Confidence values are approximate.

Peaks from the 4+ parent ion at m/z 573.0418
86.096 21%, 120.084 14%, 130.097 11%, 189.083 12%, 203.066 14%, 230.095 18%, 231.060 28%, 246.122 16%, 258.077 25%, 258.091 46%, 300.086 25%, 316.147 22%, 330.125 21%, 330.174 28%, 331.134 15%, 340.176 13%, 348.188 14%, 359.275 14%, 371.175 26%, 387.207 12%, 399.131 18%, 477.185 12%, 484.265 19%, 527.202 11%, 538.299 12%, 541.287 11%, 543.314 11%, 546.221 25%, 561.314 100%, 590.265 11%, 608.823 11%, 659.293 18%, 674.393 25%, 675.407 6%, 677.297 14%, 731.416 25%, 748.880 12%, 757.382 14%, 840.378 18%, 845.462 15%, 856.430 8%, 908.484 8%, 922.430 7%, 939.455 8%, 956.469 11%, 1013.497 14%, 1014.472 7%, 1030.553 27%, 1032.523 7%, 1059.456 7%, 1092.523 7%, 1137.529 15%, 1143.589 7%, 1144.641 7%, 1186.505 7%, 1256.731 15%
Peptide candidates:
#1 DDVFLSVPC[Carbamidomethyl]ILGQNGISDLVK - probable
Share of listed intensity explained: 48%
Bond coverage: 12 of 20
Protein: L-lactate dehydrogenase A chain (LDHA, P00338)
Organism: Homo sapiens
Measured neutral mass: 2288.138 Da
Residues whose order the peaks leave open: P8-C9, G12-Q13, S17-K21
Fragment matches: 86.096 Imm-L/I; 120.084 Imm-F; 203.066 a(2); 231.060 b(2); 316.147 internal-ISD; 330.125 b(3); 348.188 internal-FLS; 477.185 b(4); 543.314 y(5)-H2O; 561.314 y(5); 590.265 b(5); 659.293 b(6)-H2O; 674.393 y(6); 677.297 b(6); 731.416 y(7); 748.880 y(14)-NH3++; 757.382 y(14)++; 845.462 y(8); 1013.497 y(10)-NH3; 1030.553 y(10); 1256.731 y(12)

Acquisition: Sample source (organism): Homo sapiens. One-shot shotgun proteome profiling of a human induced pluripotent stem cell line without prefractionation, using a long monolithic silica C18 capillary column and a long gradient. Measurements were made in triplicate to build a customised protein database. Experimental condition: strain: 201B7 induced pluripotent stem cell line (passage 32); material: cell lysate tryptic digest. The digestion used trypsin. Instrument for these spectra: TripleTOF 5600.